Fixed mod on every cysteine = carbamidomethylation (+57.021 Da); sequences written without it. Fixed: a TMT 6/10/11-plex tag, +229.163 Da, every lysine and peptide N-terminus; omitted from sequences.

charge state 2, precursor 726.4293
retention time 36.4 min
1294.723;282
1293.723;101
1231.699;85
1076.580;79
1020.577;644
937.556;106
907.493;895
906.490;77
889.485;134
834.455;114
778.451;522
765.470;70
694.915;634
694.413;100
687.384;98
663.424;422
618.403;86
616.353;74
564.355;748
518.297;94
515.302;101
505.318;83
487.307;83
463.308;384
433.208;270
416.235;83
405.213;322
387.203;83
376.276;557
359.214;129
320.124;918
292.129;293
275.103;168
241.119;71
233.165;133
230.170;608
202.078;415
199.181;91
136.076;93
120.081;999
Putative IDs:
  EGVTAFLEK - 0.99
Mods: only the fixed ones | Formula: C61[13C]8H112N12[15N]2O19 | Monoisotopic mass: 1450.8437 Da | Precursor error: +0.2 ppm | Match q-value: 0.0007 | Precursor neutral mass: 1450.844 Da
Peaks accounted for:
| m/z | ion |
|---|---|
| 120.08 | immonium F |
| 230.17 | tag ion |
| 359.21 | b1 |
| 376.28 | y1 |
| 416.24 | b2 |
| 487.31 | a3 |
| 505.32 | y2 |
| 515.30 | b3 |
| 616.35 | b4 |
| 618.40 | y3 |
| 687.38 | b5 |
| 765.47 | y4 |
| 834.46 | b6 |
| 937.56 | y6 |
| 1076.58 | b8 |

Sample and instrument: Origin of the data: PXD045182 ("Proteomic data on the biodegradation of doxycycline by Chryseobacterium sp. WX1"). The origin of the sample is Chryseobacterium sp. P567. Sample conditions: strain: WX1; material: cells; time: 24 h; medium: doxycycline degradation medium. Protease used: trypsin. The instrument in this experiment was Orbitrap Exploris 480; ions were fragmented by HCD.